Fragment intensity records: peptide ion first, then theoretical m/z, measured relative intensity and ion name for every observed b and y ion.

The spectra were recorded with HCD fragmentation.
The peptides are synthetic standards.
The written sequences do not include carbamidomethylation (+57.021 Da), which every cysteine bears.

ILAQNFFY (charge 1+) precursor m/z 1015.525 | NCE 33
<pre>
227.1754 : 100 (b(2))
298.2125 : 37 (b(3))
329.1496 : 36 (y(2))
687.3824 : 35 (b(6))
540.3140 : 28 (b(5))
426.2711 : 27 (b(4))
476.2180 : 4 (y(3))
590.2609 : 4 (y(4))
834.4509 : 4 (b(7))
182.0812 : 2 (y(1))
718.3195 : 2 (y(5))
</pre>

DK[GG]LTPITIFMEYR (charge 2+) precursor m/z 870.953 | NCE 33
<pre>
1169.6023 : 100 (y(9))
1270.6500 : 39 (y(10))
1383.7341 : 26 (y(11))
471.2562 : 16 (b(3))
572.3038 : 13 (b(4))
358.1721 : 12 (b(2))
959.4655 : 12 (y(7))
745.3338 : 8 (y(5))
338.1823 : 6 (y(2))
175.1190 : 3 (y(1))
598.2654 : 3 (y(4))
858.4178 : 3 (y(6))
1072.5496 : 3 (y(8))
585.3048 : 2 (y(9)^2)
</pre>

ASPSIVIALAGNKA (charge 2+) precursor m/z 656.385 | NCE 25
<pre>
577.3506 : 100 (y(12)^2)
856.5251 : 25 (y(9))
757.4567 : 17 (y(8))
644.3726 : 15 (y(7))
460.2514 : 9 (y(5))
555.3137 : 9 (b(6))
389.2143 : 8 (y(4))
573.3355 : 8 (y(6))
1153.6940 : 7 (y(12))
668.3978 : 6 (b(7))
969.6091 : 6 (y(10))
159.0764 : 4 (b(2))
456.2453 : 4 (b(5))
1056.6411 : 4 (y(11))
343.1612 : 3 (b(4))
620.8666 : 3 (y(13)^2)
739.4349 : 3 (b(8))
218.1499 : 2 (y(2))
852.5189 : 2 (b(9))
923.5560 : 2 (b(10))
</pre>

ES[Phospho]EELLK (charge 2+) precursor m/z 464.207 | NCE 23
<pre>
147.1128 : 100 (y(1))
260.1969 : 74 (y(2))
373.2809 : 44 (y(3))
502.3235 : 28 (y(4))
631.3661 : 11 (y(5))
798.3645 : 7 (y(6))
297.0482 : 3 (b(2))
555.1334 : 3 (b(4))
668.2175 : 2 (b(5))
</pre>

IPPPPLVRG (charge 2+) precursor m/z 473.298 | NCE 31
<pre>
735.4512 : 100 (y(7))
416.7556 : 40 (y(8)^2)
368.2292 : 38 (y(7)^2)
638.3984 : 34 (y(6))
319.7029 : 26 (y(6)^2)
541.3456 : 15 (y(5))
211.1441 : 13 (b(2))
271.1765 : 4 (y(5)^2)
832.5040 : 4 (y(8))
</pre>

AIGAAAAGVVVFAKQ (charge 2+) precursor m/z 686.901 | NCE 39
<pre>
242.1499 : 100 (b(3))
185.1284 : 51 (b(2))
275.1714 : 34 (y(2))
346.2085 : 30 (y(3))
313.1870 : 23 (b(4))
493.2769 : 21 (y(4))
147.0764 : 15 (y(1))
384.2242 : 11 (b(5))
592.3453 : 11 (y(5))
455.2613 : 8 (b(6))
424.2554 : 7 (y(8)^2)
691.4138 : 6 (y(6))
526.2984 : 5 (b(7))
847.5036 : 5 (y(8))
918.5407 : 4 (y(9))
495.2926 : 3 (y(10)^2)
583.3198 : 3 (b(8))
989.5778 : 3 (y(10))
1060.6150 : 3 (y(11))
1188.6736 : 3 (y(13))
682.3882 : 2 (b(9))
790.4822 : 2 (y(7))
566.3297 : 1 (y(12)^2)
781.4567 : 1 (b(10))
</pre>

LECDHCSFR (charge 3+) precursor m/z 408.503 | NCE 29
<pre>
491.1869 : 100 (y(7)^2)
555.7082 : 82 (y(8)^2)
569.2501 : 77 (y(4))
353.6581 : 55 (y(5)^2)
409.2194 : 44 (y(3))
706.3090 : 42 (y(5))
175.1190 : 30 (y(1))
821.3359 : 29 (y(6))
411.1716 : 20 (y(6)^2)
243.1339 : 14 (b(2))
322.1874 : 11 (y(2))
</pre>

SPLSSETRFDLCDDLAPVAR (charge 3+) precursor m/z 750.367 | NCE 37
<pre>
976.4625 : 100 (y(17)^2)
185.0921 : 79 (b(2))
626.3984 : 79 (y(6))
175.1190 : 64 (y(1))
442.2773 : 57 (y(4))
1033.0046 : 56 (y(18)^2)
741.4254 : 41 (y(7))
513.3143 : 38 (y(5))
824.9092 : 35 (y(14)^2)
1129.5670 : 30 (y(10))
932.9465 : 28 (y(16)^2)
298.1761 : 25 (b(3))
1016.4830 : 23 (y(9))
856.4523 : 17 (y(8))
1391.6624 : 15 (y(12))
889.4305 : 13 (y(15)^2)
1244.5940 : 12 (y(11))
246.1561 : 11 (y(2))
385.2082 : 9 (b(4))
1120.5270 : 8 (b(10))
1623.6956 : 6 (b(14))
345.2245 : 5 (y(3))
</pre>

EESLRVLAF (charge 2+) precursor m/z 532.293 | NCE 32
<pre>
166.0863 : 100 (y(1))
805.4930 : 64 (y(7))
237.1234 : 39 (y(2))
898.4993 : 27 (b(8))
827.4622 : 26 (b(7))
714.3781 : 15 (b(6))
605.3770 : 13 (y(5))
615.3097 : 10 (b(5))
718.4610 : 9 (y(6))
259.0925 : 7 (b(2))
934.5356 : 5 (y(8))
357.6927 : 2 (b(6)^2)
</pre>

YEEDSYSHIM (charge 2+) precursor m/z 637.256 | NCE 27
<pre>
981.3982 : 100 (y(8))
293.1132 : 91 (b(2))
852.3557 : 35 (y(7))
1110.4408 : 27 (y(9))
737.3287 : 24 (y(6))
487.2333 : 21 (y(4))
400.2013 : 17 (y(3))
650.2966 : 14 (y(5))
422.1558 : 12 (b(3))
506.1881 : 10 (b(8)^2)
150.0583 : 7 (y(1))
263.1424 : 6 (y(2))
537.1827 : 6 (b(4))
1011.3690 : 6 (b(8))
624.2148 : 3 (b(5))
555.7241 : 1 (y(9)^2)
</pre>

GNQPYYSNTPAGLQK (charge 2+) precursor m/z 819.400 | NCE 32
<pre>
613.3668 : 100 (y(6))
1338.6688 : 82 (y(12))
915.4894 : 63 (y(9))
1078.5527 : 53 (y(10))
172.0717 : 29 (b(2))
669.8381 : 29 (y(12)^2)
300.1302 : 27 (b(3))
828.4574 : 22 (y(8))
714.4145 : 21 (y(7))
1241.6161 : 21 (y(11))
445.2769 : 18 (y(4))
275.1714 : 12 (y(2))
147.1128 : 7 (y(1))
723.3097 : 5 (b(6))
388.2554 : 4 (y(3))
397.1830 : 4 (b(4))
516.3140 : 4 (y(5))
560.2463 : 2 (b(5))
</pre>

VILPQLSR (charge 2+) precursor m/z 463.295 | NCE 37
<pre>
600.3464 : 100 (y(5))
213.1598 : 47 (b(2))
713.4304 : 43 (y(6))
300.6768 : 28 (y(5)^2)
503.2936 : 16 (y(4))
375.2350 : 12 (y(3))
175.1190 : 10 (y(1))
826.5145 : 5 (y(7))
262.1510 : 4 (y(2))
357.2189 : 1 (y(6)^2)
</pre>

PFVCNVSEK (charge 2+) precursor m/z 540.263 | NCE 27
<pre>
835.3978 : 100 (y(7))
736.3294 : 64 (y(6))
982.4662 : 53 (y(8))
245.1284 : 51 (b(2))
147.1128 : 33 (y(1))
363.1874 : 14 (y(3))
344.1969 : 11 (b(3))
491.7368 : 11 (y(8)^2)
717.3389 : 9 (b(6))
276.1554 : 8 (y(2))
576.2988 : 8 (y(5))
804.3709 : 7 (b(7))
462.2558 : 4 (y(4))
418.2025 : 2 (y(7)^2)
618.2704 : 2 (b(5))
</pre>